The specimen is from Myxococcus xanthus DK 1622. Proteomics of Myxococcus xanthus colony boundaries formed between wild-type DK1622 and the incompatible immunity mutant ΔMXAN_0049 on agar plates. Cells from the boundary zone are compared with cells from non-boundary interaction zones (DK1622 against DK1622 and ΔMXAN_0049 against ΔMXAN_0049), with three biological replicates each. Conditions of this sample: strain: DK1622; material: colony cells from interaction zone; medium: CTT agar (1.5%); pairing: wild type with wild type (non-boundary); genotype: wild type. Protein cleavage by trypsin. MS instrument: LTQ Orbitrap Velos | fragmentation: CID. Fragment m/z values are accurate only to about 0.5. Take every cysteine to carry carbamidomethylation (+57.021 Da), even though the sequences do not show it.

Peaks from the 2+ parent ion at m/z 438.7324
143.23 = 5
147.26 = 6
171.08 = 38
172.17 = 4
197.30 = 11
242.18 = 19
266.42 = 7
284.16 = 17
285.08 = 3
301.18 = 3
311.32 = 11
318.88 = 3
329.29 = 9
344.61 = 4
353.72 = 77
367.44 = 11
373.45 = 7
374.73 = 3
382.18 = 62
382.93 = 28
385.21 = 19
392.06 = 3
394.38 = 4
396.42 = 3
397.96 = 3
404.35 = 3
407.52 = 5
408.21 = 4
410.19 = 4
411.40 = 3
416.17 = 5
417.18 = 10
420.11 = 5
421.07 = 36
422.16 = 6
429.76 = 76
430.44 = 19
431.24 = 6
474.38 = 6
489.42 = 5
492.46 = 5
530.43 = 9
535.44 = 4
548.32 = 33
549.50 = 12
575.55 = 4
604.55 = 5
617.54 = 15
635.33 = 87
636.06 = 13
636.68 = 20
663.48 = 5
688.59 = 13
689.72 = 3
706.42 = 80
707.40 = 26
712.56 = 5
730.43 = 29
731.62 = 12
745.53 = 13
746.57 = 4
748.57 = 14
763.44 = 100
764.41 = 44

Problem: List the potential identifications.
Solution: LGASYTHK, probability 0.99

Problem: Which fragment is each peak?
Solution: 763.44 y7, 635.33 y5, 706.42 y6, 353.72 y6^2+, 429.76 p-H2O^2+, 382.18 y7^2+, 764.41 y7 isotope, 171.08 b2, 548.32 y4, 730.43 b7, 707.40 y6 isotope, 385.21 y3, 242.18 b3, 284.16 y2, 731.62 b7 isotope, 549.50 y4 isotope, 329.29 b4, 147.26 y1, 143.23 a2, 301.18 a4

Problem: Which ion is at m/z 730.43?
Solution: That's b7 at m/z 730.43, in other words the first 7 residues (LGASYTH), charge 1+.